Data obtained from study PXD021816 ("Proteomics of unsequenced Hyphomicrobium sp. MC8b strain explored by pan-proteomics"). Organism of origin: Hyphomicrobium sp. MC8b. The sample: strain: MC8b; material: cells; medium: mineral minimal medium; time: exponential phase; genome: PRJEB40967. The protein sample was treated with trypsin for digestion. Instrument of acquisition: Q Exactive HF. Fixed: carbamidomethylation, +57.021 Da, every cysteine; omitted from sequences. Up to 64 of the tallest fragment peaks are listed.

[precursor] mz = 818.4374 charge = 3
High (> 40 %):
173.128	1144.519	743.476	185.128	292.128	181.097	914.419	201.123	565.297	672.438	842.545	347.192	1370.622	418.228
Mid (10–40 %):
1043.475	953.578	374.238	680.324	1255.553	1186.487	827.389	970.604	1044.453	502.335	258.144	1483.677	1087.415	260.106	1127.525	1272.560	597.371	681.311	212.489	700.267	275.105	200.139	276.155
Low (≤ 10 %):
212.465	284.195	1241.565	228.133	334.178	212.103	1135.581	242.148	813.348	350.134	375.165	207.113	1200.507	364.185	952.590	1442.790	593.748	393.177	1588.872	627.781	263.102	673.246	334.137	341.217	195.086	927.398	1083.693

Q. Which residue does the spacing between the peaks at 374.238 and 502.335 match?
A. The difference is 128.097, which corresponds to lysine (K), residue mass 128.095.

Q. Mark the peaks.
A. 374.238 = y3; 502.335 = y4; 672.438 = y6; 743.476 = y7; 842.545 = y8; 970.604 = y9; 1083.693 = y10; 1588.872 = y14; 185.128 = b2; 284.195 = b3; 1127.525 = b10; 1241.565 = b11; 1370.622 = b12; 1483.677 = b13; 953.578 = y9-NH3; 228.133 = internal VAG; 242.148 = internal AGL; 341.217 = internal IQV

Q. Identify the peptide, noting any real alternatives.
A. AIVCNIGHFDNEIQVAGLKNLK
Est. probability: 0.99

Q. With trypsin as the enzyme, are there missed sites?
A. 1, after K19.

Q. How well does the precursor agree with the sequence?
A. theoretical_mz=818.4372; error=+0.3 ppm.

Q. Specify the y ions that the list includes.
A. y3, y4, y6, y7, y8, y9, y10 and y14.